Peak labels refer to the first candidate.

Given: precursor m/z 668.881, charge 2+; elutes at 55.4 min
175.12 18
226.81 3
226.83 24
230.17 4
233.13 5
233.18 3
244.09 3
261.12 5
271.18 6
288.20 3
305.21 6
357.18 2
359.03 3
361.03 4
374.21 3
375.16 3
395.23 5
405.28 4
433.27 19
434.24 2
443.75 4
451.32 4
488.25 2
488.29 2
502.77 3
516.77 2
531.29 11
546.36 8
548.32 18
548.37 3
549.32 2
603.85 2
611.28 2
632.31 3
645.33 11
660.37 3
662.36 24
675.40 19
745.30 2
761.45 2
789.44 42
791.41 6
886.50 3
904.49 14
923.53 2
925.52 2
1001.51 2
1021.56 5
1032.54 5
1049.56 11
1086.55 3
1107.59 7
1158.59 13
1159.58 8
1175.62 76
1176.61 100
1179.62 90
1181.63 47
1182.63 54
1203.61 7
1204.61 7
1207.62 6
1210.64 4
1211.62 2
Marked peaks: 175.12: y1; 271.18: y2-NH3; 288.20: y2; 305.21: whole tag; 357.18: int LEN; 374.21: int PYI; 375.16: int NPY; 405.28: a1; 433.27: b1; 434.24: y3-NH3; 488.25: int NPYI; 531.29: y4-NH3; 546.36: b2; 548.32: y4; 645.33: y5-NH3; 660.37: precursor-NH3^2+; 662.36: y5; 675.40: b3; 761.45: a4; 789.44: b4; 791.41: y6; 886.50: b5; 904.49: y7; 1032.54: b6-NH3; 1049.56: b6
Interpretation: [+304.2071]-QLENPYIR
Certainty: 99%
Formula: C54[13C]7H98N14[15N]2O17; Theoretical neutral mass: 1335.7471 Da; Backbone bonds with an ion: 7 of 7; Precursor neutral mass: 1335.747 Da; Order not shown by the fragments: none

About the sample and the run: For digestion, trypsin was used. Data were collected on Orbitrap Fusion Lumos.